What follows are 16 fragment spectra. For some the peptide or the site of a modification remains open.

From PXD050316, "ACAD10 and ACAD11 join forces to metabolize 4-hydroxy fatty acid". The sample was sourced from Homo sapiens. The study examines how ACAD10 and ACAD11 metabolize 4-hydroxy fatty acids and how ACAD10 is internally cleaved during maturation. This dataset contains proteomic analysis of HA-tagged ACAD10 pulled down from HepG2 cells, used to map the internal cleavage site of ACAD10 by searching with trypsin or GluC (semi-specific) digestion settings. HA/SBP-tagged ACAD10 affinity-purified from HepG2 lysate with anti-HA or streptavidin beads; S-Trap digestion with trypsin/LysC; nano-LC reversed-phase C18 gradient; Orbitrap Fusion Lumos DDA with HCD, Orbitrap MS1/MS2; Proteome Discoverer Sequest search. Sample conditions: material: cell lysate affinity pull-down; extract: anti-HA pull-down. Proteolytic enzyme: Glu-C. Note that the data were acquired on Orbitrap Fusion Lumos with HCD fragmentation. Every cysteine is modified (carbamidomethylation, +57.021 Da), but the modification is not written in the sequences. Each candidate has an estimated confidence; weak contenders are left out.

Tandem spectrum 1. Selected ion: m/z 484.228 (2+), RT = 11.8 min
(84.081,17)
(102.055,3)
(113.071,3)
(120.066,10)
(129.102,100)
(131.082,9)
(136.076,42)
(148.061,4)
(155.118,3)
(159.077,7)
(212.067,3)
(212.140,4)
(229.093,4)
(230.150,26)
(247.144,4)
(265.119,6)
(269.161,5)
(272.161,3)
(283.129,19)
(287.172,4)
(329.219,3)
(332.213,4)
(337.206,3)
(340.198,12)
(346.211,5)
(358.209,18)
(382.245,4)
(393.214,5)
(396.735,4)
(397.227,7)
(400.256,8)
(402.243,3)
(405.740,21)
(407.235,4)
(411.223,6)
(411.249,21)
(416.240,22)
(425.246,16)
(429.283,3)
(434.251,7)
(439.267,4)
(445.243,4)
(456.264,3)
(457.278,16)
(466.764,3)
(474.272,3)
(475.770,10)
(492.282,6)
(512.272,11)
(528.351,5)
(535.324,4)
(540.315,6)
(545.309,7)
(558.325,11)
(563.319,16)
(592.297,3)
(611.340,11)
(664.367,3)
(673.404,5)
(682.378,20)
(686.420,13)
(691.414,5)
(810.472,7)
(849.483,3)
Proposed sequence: NNFTSKQE (0.40); or KTPFVCSE (0.05)
Another sequence also explains some of the peaks.
Measured neutral mass: 966.441 Da
Annotated peaks, taking the likeliest candidate:
y1	148.061
y5	592.297
b2	229.093
b2-NH3	212.067
Imm-K-NH3	84.081
Imm-E	102.055

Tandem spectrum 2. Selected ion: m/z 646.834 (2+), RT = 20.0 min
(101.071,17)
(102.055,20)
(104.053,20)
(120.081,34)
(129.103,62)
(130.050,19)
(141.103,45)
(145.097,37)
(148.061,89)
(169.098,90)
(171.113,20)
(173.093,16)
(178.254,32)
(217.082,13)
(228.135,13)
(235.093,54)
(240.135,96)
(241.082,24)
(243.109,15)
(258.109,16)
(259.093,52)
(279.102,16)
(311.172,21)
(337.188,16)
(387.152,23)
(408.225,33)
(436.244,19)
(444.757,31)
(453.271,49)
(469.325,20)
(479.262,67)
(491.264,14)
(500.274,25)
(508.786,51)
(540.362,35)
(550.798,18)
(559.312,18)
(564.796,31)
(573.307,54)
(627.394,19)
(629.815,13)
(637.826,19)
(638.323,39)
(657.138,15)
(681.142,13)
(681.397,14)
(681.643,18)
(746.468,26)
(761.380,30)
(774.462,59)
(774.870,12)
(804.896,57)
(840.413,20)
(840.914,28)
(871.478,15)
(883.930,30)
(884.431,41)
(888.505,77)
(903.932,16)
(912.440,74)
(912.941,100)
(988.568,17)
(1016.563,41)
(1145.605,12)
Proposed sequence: KRALASFNQEE (0.99)
Monoisotopic mass: 1291.6521 Da
Measured neutral mass: 1291.653 Da
Annotated peaks:
y1	148.061
b4	469.325
b5	540.362
b6	627.394
b7	774.462
b8	888.505
b8++	444.757
b9	1016.563
b9++	508.786
b10	1145.605
b10++	573.307
y1-H2O	130.050
y2-H2O	259.093
y3-H2O	387.152
b8-NH3	871.478
b8-NH3++	436.244
b9-NH3++	500.274
b10-NH3++	564.796
a7	746.468
a9	988.568
p-H2O++	637.826
p-NH3++	638.323
Imm-Q	101.071
Imm-E	102.055
Imm-F	120.081

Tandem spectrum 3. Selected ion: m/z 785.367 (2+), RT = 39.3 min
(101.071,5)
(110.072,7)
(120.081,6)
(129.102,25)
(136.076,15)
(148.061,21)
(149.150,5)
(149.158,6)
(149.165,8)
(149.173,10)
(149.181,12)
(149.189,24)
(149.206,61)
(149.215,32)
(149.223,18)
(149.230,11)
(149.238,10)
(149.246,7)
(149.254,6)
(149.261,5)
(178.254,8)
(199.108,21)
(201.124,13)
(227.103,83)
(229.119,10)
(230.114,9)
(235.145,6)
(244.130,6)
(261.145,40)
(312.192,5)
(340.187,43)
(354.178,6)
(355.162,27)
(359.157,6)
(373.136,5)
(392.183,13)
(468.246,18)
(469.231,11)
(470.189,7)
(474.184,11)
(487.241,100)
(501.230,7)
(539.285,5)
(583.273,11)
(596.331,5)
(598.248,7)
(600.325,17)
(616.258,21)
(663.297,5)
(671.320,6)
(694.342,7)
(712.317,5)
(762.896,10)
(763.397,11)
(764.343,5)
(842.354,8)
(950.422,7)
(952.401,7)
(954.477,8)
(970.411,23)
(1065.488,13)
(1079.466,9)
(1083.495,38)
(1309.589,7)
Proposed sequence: AATQEDPEQLPELE (0.99)
Monoisotopic mass: 1568.7206 Da
Measured neutral mass: 1568.719 Da
Annotated peaks:
y1	148.061
y2	261.145
y4	487.241
y5	600.325
y8	954.477
b3	244.130
b5	501.230
b6	616.258
b8	842.354
b9	970.411
b10	1083.495
b12	1309.589
y4-H2O	469.231
b4-H2O	354.178
b4-NH3	355.162
b6-H2O	598.248
b9-H2O	952.401
b10-H2O	1065.488
int. LPE	340.187
int. TQE	359.157
int. QED	373.136
int. PEQL	468.246
int. QEDP	470.189
int. TQED	474.184
int. PEQLPE	694.342
Imm-Q	101.071

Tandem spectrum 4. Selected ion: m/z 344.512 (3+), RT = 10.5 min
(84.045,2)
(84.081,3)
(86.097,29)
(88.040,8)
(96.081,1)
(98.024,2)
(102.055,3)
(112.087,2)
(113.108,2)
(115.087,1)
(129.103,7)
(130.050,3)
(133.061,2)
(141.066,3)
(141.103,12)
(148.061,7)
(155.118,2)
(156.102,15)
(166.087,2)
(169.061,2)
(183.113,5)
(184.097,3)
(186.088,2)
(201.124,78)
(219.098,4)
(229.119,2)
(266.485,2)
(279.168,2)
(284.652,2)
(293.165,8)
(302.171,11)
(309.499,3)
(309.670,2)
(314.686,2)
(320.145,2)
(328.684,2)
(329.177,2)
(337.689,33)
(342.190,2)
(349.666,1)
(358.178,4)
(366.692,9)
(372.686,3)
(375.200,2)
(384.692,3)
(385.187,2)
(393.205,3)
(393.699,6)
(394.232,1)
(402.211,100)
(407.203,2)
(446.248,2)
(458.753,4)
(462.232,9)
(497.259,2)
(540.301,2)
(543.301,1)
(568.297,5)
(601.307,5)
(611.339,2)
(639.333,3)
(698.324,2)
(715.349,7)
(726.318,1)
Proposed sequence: DIANRSRAE (0.99)
Monoisotopic mass: 1030.5156 Da
Measured neutral mass: 1030.514 Da
Annotated peaks:
y1	148.061
y2	219.098
y3	375.200
y4	462.232
y5++	309.670
y6++	366.692
y7++	402.211
y8++	458.753
b2	229.119
y1-H2O	130.050
y5-NH3	601.307
y6-NH3	715.349
y7-H2O++	393.205
y7-NH3++	393.699
a1	88.040
a2	201.124
int. AN	186.088
int. ANR	342.190
Imm-E-H2O	84.045
Imm-L/I	86.097
Imm-E	102.055
Imm-R-NH3	112.087

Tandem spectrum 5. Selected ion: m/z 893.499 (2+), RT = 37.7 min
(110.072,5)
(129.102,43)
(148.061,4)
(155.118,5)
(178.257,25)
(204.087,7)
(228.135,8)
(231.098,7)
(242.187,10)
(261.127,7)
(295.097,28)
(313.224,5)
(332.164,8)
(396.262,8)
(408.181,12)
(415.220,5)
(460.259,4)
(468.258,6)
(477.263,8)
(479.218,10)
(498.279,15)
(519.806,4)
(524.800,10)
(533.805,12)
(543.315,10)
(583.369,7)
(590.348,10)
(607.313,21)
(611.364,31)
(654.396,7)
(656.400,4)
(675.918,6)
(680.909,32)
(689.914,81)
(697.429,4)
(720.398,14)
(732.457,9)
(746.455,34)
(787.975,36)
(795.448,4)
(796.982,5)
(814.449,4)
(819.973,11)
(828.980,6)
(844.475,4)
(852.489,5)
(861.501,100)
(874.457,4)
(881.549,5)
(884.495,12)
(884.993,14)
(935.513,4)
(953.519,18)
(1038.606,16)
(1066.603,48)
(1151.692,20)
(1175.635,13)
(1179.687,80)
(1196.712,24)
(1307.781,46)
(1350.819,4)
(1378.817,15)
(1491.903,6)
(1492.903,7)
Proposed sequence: VQNRIPSGTILKALM[Oxidation]E (0.99)
Monoisotopic mass: 1784.9819 Da
Measured neutral mass: 1784.983 Da
Annotated peaks:
y1	148.061
y2	295.097
y3	408.181
y4	479.218
y5	607.313
y6	720.398
y11	1175.635
b2	228.135
b4	498.279
b5	611.364
b7	795.448
b9	953.519
b9++	477.263
b10	1066.603
b10++	533.805
b11	1179.687
b11++	590.348
b12	1307.781
b12++	654.396
b13	1378.817
b13++	689.914
b14	1491.903
b14++	746.455
b15++	819.973
y2-CH4SO	231.098
y4-CH4SO	415.220
y5-CH4SO	543.315
y6-CH4SO	656.400
b9-H2O	935.513
b9-H2O++	468.258
b10-H2O++	524.800
b13-H2O++	680.909
a5	583.369
a10	1038.606
a11	1151.692
a13	1350.819
p-CH4SO++	861.501
p-H2O++	884.495
p-NH3++	884.993
int. LK	242.187
int. LM[Oxidation]	261.127
int. LKA	313.224
int. ALM[Oxidation]	332.164
int. KALM[Oxidation]	460.259
b14 M+1	1492.903

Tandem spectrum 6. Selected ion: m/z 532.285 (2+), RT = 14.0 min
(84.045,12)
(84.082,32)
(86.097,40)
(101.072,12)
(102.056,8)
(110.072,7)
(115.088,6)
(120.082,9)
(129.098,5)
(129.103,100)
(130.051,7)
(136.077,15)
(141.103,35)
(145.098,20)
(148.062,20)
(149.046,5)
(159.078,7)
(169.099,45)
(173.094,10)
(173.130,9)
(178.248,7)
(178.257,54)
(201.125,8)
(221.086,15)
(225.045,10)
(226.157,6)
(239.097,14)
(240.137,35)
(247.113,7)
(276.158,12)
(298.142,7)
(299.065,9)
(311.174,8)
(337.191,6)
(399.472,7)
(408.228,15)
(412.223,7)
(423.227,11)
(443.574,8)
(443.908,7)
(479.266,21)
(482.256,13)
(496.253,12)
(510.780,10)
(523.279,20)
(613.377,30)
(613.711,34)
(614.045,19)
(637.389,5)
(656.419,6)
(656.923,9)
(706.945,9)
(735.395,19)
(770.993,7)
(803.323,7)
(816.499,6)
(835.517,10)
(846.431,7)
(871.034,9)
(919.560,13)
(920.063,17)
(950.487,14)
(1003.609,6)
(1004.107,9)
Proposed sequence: LSQGTTTVKE (0.99)
Monoisotopic mass: 1062.5557 Da
Measured neutral mass: 1062.555 Da
Annotated peaks:
y1	148.062
y2	276.158
y7	735.395
y9	950.487
b2	201.125
y1-H2O	130.051
y8-NH3	846.431
y8-H2O++	423.227
b3-H2O	311.174
a2	173.130
p-H2O++	523.279
Imm-E-H2O	84.045
Imm-K-NH3	84.082
Imm-L/I	86.097
Imm-Q	101.072
Imm-E	102.056

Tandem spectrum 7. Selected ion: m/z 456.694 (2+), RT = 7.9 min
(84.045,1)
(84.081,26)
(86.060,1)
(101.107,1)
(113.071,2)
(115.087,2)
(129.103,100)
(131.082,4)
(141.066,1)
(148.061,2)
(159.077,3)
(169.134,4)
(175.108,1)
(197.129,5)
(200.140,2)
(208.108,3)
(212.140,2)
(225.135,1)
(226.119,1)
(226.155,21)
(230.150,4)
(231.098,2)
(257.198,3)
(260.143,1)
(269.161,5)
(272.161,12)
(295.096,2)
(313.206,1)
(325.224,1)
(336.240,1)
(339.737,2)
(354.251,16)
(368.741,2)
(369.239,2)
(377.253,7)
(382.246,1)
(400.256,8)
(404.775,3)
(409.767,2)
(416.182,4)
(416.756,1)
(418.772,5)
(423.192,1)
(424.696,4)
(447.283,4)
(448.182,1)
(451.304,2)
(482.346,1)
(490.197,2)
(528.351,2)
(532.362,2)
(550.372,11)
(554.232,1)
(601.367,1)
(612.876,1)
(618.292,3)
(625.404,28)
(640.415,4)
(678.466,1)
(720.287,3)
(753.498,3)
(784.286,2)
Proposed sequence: KDDMKM[Oxidation]E (0.90)
Monoisotopic mass: 911.3729 Da
Measured neutral mass: 911.373 Da
Annotated peaks:
y1	148.061
y2	295.096
y3	423.192
y4	554.232
y6	784.286
b4	490.197
b5	618.292
y2-CH4SO	231.098
y6-CH4SO	720.287
b2-H2O	226.119
a1	101.107
p-CH4SO++	424.696
p-NH3++	448.182
Imm-E-H2O	84.045
Imm-K-NH3	84.081

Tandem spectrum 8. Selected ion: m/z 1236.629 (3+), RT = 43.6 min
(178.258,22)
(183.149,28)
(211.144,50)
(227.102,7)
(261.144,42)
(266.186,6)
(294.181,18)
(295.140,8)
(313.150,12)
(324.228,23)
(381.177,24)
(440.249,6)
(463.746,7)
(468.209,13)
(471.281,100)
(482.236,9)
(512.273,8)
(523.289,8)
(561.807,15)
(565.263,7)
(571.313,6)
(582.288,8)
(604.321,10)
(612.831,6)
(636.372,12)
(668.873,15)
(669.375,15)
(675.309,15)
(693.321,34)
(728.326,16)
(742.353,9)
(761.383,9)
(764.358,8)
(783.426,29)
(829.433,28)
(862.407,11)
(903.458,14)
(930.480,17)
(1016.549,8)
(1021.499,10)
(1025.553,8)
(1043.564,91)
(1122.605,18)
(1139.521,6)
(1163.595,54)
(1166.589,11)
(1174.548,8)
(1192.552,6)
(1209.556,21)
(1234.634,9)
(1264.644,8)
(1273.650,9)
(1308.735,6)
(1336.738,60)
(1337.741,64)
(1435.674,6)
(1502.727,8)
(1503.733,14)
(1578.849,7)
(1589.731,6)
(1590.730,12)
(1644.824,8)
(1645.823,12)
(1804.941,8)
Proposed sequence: LTPGAPQHQLPPVPGSPEPYPGQQAPGPEPSQPLLE (0.90)
Monoisotopic mass: 3706.8631 Da
Measured neutral mass: 3706.865 Da
Annotated peaks:
y2	261.144
y4	471.281
y7	783.426
y11	1163.595
y12	1234.634
y16	1644.824
b5	440.249
b9	930.480
b10	1043.564
b13	1336.738
b13++	668.873
b3-H2O	294.181
b10-H2O	1025.553
b11-H2O	1122.605
b11-H2O++	561.807
b17-NH3++	829.433
b25-NH3++	1264.644
a13	1308.735
int. LP-CO	183.149
int. LP	211.144
int. PE	227.102
int. PSQ-H2O	295.140
int. PSQ	313.150
int. PLL	324.228
int. PGPE	381.177
int. PGSPE	468.209
int. PGQQA	482.236
int. PSQPL	523.289
int. PGSPEP	565.263
int. PQHQL	604.321
int. PSQPLL	636.372
b13++ M+1	669.375
b13 M+1	1337.741
y16 M+1	1645.823

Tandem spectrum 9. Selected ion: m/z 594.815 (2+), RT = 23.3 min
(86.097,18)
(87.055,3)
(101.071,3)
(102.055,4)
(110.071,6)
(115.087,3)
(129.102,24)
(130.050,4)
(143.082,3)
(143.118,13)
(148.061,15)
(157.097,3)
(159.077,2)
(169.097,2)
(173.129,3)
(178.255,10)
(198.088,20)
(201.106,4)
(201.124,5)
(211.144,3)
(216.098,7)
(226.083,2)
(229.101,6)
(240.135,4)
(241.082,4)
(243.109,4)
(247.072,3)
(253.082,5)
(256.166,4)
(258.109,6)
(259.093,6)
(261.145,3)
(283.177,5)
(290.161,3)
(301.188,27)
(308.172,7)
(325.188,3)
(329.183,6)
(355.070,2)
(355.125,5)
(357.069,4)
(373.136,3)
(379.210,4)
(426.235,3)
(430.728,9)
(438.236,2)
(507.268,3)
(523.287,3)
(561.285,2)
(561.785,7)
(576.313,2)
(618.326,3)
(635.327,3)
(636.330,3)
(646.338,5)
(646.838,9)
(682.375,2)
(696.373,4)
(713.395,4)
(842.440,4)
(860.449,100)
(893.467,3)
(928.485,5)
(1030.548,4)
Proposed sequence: ASGIPSRTASLE (0.99)
Monoisotopic mass: 1187.6146 Da
Measured neutral mass: 1187.615 Da
Annotated peaks:
y1	148.061
y2	261.145
y8	860.449
y8++	430.728
y10	1030.548
b2	159.077
b3	216.098
b4	329.183
b5	426.235
b10	928.485
y1-H2O	130.050
y8-H2O	842.440
y10-NH3++	507.268
b3-H2O	198.088
a4	301.188
int. SL-CO	173.129
int. SL	201.124
int. IP	211.144
Imm-L/I	86.097
Imm-E	102.055

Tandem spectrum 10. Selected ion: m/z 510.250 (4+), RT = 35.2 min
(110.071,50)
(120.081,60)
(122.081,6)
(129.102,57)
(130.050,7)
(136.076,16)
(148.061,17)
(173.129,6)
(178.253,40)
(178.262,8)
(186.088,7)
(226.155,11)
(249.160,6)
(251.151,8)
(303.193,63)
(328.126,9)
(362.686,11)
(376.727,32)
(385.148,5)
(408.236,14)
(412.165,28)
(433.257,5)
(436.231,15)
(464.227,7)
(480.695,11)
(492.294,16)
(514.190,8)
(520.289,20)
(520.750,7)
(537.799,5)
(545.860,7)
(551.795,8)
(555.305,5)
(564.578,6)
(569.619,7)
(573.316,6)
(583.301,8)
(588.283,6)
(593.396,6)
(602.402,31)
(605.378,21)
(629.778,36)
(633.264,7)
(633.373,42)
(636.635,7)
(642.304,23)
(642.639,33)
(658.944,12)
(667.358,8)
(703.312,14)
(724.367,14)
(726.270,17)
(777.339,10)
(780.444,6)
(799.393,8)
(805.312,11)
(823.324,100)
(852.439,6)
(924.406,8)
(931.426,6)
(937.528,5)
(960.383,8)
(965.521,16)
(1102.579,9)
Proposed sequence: LYRSLFGQLHPPDEGHGD (0.99)
Monoisotopic mass: 2036.9704 Da
Measured neutral mass: 2036.971 Da
Annotated peaks:
y3	328.126
y4	385.148
y5	514.190
y7	726.270
y8	823.324
y8++	412.165
y9	960.383
y9++	480.695
y12++	629.778
y13++	703.312
y17+++	642.304
b3	433.257
b4	520.289
b5	633.373
b6	780.444
b8	965.521
y8-H2O	805.312
a2	249.160
a4	492.294
a5	605.378
a8	937.528
int. GQ	186.088
int. LH	251.151
int. GQLH	436.231
int. PPDEGH	633.264
Imm-H	110.071
Imm-F	120.081
Imm-Y	136.076
y17+++ M+1	642.639

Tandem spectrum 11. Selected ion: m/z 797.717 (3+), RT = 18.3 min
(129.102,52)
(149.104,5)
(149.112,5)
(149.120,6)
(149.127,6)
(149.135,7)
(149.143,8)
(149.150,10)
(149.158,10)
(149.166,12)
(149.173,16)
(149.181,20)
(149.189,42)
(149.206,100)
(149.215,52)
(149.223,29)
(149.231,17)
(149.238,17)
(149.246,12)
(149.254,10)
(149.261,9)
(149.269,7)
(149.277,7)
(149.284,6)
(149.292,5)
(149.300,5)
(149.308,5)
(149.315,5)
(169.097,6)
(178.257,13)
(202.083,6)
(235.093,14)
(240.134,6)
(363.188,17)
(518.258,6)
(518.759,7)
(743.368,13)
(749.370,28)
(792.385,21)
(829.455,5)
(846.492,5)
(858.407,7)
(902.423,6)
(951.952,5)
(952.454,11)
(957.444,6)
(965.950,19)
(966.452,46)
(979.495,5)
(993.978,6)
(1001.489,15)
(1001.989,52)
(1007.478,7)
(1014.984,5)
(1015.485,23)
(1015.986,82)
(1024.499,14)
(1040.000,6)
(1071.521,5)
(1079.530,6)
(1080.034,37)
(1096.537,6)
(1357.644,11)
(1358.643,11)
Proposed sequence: NSLAVRSTPAEDDSRDSQVKSE (0.90)
Monoisotopic mass: 2390.1310 Da
Measured neutral mass: 2390.129 Da
Annotated peaks:
y2	235.093
y3	363.188
y9++	518.258
b2	202.083
b8	829.455
b19++	1014.984
y9++ M+1	518.759

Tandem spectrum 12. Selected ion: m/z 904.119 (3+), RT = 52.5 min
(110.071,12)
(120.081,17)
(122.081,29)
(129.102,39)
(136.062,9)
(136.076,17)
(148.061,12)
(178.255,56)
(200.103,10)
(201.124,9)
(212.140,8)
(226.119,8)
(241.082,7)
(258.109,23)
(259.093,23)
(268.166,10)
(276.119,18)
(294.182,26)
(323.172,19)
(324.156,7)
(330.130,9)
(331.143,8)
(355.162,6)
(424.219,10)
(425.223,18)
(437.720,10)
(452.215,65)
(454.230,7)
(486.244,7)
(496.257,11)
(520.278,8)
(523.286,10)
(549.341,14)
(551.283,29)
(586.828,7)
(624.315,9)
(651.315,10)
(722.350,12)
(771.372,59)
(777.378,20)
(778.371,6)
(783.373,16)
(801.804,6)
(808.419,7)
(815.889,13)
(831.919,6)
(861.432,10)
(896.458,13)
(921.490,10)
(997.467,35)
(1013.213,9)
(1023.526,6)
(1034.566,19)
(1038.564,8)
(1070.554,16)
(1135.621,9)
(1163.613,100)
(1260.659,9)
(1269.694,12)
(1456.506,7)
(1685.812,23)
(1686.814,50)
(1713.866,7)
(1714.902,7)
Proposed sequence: LPGLPAPSMGLEPPQEVPEPPVMAQE (0.90)
Monoisotopic mass: 2709.3394 Da
Measured neutral mass: 2709.335 Da
Annotated peaks:
y1	148.061
y2	276.119
y7	771.372
y9	997.467
b3	268.166
b6	549.341
b10	921.490
b11	1034.566
b12	1163.613
b13	1260.659
y2-H2O	258.109
y2-NH3	259.093
y3-NH3	330.130
a12	1135.621
int. PPV	294.182
int. PPQ	323.172
int. EPP	324.156
int. MAQ	331.143
int. PQE	355.162
int. PPVM	425.223
int. EPPQ	452.215
int. PQEV	454.230
int. PPVMA	496.257
int. PEPPV	520.278
int. PPQEV	551.283
int. PPVMAQ	624.315
int. PEPPVM	651.315

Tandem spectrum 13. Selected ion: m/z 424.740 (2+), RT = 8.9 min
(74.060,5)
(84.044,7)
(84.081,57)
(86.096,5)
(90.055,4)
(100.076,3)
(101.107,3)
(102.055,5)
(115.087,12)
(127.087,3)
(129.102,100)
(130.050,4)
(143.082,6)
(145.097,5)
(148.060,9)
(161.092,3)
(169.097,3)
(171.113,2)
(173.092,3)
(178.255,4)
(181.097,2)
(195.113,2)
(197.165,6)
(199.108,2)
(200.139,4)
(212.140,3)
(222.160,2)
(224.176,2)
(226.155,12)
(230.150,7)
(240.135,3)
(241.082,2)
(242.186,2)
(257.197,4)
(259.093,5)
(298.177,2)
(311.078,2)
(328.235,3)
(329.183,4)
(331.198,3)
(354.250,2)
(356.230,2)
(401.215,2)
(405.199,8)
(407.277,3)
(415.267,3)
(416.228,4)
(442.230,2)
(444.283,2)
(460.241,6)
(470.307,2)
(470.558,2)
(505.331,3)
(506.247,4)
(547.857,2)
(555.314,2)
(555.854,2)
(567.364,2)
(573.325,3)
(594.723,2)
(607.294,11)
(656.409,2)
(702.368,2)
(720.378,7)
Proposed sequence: KLTTKEE (0.99)
Monoisotopic mass: 847.4651 Da
Measured neutral mass: 847.465 Da
Annotated peaks:
y1	148.060
y3	405.199
y4	506.247
y5	607.294
y6	720.378
b2	242.186
b4	444.283
y1-H2O	130.050
y2-H2O	259.093
y6-H2O	702.368
b2-H2O	224.176
a1	101.107
p-NH3++	416.228
Imm-T	74.060
Imm-E-H2O	84.044
Imm-K-NH3	84.081
Imm-L/I	86.096
Imm-E	102.055

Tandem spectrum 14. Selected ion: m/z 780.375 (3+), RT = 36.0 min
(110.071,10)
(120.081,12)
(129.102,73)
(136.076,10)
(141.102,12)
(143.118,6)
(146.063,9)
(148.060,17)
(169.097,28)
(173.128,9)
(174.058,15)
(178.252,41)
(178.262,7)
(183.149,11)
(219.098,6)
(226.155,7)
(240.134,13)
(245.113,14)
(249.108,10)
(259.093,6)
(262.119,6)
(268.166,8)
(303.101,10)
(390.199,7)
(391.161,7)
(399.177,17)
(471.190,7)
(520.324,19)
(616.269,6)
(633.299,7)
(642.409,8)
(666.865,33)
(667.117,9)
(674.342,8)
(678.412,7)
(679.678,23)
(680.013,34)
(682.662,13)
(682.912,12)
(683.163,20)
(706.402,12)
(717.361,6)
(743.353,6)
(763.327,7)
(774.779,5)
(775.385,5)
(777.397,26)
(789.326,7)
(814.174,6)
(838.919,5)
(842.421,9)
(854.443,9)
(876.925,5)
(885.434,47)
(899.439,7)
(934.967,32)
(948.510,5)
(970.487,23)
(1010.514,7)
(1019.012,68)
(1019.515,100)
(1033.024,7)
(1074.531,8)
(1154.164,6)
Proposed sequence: [Acetyl]-MEPAVSEPMRDQVARTHLTE (0.90)
Monoisotopic mass: 2338.1046 Da
Measured neutral mass: 2338.103 Da
Annotated peaks:
y1	148.060
y2	249.108
y13++	777.397
y15++	885.434
y16++	934.967
y17++	970.487
y18++	1019.012
y18+++	679.678
b1	174.058
b2	303.101
b4	471.190
y15-NH3++	876.925
y19-H2O++	1074.531
a1	146.063
int. PAV	268.166
Imm-H	110.071
y18+++ M+1	680.013
y18++ M+1	1019.515

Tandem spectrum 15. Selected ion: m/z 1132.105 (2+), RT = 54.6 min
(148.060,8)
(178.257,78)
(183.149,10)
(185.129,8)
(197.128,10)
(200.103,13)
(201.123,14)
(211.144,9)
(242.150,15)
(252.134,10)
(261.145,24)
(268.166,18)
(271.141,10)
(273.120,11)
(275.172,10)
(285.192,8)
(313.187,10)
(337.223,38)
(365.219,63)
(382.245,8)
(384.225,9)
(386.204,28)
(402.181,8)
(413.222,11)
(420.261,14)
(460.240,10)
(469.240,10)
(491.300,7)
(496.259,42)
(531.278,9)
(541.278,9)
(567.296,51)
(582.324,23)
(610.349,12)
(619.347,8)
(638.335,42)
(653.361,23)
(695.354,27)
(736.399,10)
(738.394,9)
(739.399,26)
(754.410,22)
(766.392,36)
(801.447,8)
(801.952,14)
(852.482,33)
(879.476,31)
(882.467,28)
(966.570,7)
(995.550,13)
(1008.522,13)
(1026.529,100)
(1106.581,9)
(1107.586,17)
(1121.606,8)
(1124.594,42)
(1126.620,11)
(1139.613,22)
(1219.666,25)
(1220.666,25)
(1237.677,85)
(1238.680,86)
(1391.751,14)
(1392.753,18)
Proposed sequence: LSGQPVATGALELPGPLMAAGALE (0.99)
Monoisotopic mass: 2262.1930 Da
Measured neutral mass: 2262.195 Da
Annotated peaks:
y1	148.060
y2	261.145
y5	460.240
y6	531.278
y11	1026.529
y12	1139.613
b2	201.123
b4	386.204
b6	582.324
b7	653.361
b8	754.410
b10	882.467
b11	995.550
b12	1124.594
b13	1237.677
b15	1391.751
y11-H2O	1008.522
y12-H2O	1121.606
b8-H2O	736.399
b12-H2O	1106.581
b13-H2O	1219.666
int. AAG	200.103
int. GAL	242.150
int. PGP	252.134
int. PVA	268.166
int. AAGA	271.141
int. SGQ	273.120
int. AGAL	313.187
int. LPGP	365.219
int. PLMA	413.222
int. PGPLM	496.259
int. PLMAAG	541.278
int. PGPLMA	567.296
b13-H2O M+1	1220.666
b13 M+1	1238.680
b15 M+1	1392.753

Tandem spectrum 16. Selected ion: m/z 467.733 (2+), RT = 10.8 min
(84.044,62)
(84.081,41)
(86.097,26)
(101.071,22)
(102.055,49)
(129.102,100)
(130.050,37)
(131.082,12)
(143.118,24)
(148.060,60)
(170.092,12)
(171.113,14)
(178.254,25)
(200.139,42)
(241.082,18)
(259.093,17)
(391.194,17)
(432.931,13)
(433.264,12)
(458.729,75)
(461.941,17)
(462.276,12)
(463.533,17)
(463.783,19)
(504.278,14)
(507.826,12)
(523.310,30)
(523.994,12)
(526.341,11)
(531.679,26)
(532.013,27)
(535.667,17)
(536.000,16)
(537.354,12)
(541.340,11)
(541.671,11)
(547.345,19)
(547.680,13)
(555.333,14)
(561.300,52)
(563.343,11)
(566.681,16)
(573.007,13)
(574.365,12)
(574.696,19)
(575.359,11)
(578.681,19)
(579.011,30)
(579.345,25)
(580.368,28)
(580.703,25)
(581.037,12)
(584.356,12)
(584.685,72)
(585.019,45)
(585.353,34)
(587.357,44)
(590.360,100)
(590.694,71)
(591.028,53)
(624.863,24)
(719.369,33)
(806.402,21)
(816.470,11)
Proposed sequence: QSGTGIRSE (0.99)
Monoisotopic mass: 933.4516 Da
Measured neutral mass: 933.451 Da
Annotated peaks:
y1	148.060
y3	391.194
y4	504.278
y5	561.300
y7	719.369
y8	806.402
y1-H2O	130.050
a1	101.071
p-H2O++	458.729
Imm-E-H2O	84.044
Imm-L/I	86.097
Imm-E	102.055